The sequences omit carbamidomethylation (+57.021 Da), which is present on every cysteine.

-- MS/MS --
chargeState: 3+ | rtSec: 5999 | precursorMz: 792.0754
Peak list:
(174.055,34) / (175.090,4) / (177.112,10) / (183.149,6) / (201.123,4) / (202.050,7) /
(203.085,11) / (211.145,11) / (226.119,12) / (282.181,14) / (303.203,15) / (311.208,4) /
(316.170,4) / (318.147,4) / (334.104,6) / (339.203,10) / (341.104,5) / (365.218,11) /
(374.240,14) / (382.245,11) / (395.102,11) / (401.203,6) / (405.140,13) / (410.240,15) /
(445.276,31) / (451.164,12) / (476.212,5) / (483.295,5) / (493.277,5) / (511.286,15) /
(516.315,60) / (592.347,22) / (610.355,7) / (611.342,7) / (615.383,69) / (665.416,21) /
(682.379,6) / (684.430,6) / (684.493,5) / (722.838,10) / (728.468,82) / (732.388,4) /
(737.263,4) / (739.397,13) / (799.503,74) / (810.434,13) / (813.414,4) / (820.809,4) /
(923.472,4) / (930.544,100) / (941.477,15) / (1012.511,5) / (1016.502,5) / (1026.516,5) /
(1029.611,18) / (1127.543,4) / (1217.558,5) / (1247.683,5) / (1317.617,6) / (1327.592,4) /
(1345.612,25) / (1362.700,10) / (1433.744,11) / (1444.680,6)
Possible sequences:
- GAPLATVEAM(ox)ADW(ox)VMALVAAAGVK, probability 70%
- GAPLATVEAMADW(ox)VM(ox)ALVAAAGVK, probability 30%
From protein: Alpha/beta hydrolase (H16_A1312, Q0KC19)
Taxon: Cupriavidus necator
Annotation (first sequence):
- 303.20: y(3)
- 374.24: y(4)
- 445.28: y(5)
- 516.32: y(6)
- 615.38: y(7)
- 728.47: y(8)
- 799.50: y(9)
- 930.54: y(10)
- 1029.61: y(11)
- 226.12: b(3)
- 339.20: b(4)
- 410.24: b(5)
- 511.29: b(6)
- 610.36: b(7)
- 739.40: b(8)
- 810.43: b(9)
- 1345.61: b(13)
- 1444.68: b(14)
- 923.47: y(18)-H2O 2+
- 493.28: b(6)-H2O
- 592.35: b(7)-H2O
- 1327.59: b(13)-H2O
- 311.21: a(4)
- 382.25: a(5)
- 483.30: a(6)
- 1317.62: a(13)
- 175.09: internal MA-CO
- 183.15: internal PL-CO
- 201.12: internal TV
- 203.09: internal MA
- 211.15: internal PL
- 282.18: internal APL
- 316.17: internal MAL
- 334.10: internal M(ox)AD
- 401.20: internal ATVE
- 611.34: internal PLATVE

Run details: Species sampled: Cupriavidus necator H16. Experimental condition: strain: H16 (DSM 428); genome: GCA_000009285.2; material: whole cells; setting: chemostat steady state; medium: minimal medium, ammonium limitation (fructose carbon source); dilution rate: 0.25 per hour. enzyme=trypsin. MS/MS on Q Exactive HF, fragmentation by HCD.